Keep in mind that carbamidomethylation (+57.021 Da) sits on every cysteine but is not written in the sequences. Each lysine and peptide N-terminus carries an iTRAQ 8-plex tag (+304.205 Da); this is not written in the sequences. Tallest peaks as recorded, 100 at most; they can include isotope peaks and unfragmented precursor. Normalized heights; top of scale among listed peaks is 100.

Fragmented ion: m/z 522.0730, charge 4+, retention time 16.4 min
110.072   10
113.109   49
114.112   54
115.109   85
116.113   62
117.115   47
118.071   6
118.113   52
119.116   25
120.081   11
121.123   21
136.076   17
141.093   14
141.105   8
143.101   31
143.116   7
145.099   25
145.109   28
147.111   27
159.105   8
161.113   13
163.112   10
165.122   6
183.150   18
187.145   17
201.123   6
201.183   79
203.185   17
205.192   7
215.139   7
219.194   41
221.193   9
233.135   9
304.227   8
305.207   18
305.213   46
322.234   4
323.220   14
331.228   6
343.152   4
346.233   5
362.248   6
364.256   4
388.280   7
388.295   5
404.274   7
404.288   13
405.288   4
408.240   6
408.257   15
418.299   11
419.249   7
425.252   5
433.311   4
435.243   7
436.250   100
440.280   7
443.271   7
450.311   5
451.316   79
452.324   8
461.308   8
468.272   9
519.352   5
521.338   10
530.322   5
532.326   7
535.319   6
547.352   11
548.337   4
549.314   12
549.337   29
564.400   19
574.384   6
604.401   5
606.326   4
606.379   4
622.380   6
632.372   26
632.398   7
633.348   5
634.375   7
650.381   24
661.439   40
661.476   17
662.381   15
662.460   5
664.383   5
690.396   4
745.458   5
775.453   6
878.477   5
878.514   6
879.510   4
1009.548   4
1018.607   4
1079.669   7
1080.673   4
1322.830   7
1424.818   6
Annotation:
436.25 b1
115.11 reporter ion
451.32 y1
116.11 reporter ion
114.11 reporter ion
118.11 reporter ion
113.11 reporter ion
117.12 reporter ion
305.21 whole tag
661.44 y3
549.34 b2
632.37 b3-18
119.12 reporter ion
650.38 b3
121.12 reporter ion
564.40 y2
408.26 a1
1322.83 y6
622.38 a3
331.23 y3(2+)
1424.82 b7
775.45 int IDNK
878.48 b5
745.46 b4-18
604.40 y5(2+)
Proposed sequence: MITIDNKPIK
Assignment confidence: near certain
Other candidates: none
Modified residues: only the fixed ones
Formula: C73[13C]21H165N22[15N]3O24S
Calculated monoisotopic mass: 2084.2796 Da
Bonds covered: 8 of 9
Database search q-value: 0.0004
Taxon: Arachis hypogaea
Order not shown by the fragments: N6-K7

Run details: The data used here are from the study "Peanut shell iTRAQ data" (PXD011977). The specimen is from Arachis hypogaea. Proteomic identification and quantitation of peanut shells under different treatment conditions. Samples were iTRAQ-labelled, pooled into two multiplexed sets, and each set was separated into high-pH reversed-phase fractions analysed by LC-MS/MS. Experimental condition: run type: fraction series; material: shell; extract: high-pH reversed-phase peptide fraction; itraq channels: mixed treatment conditions. Protease used: trypsin. Recorded on TripleTOF 5600.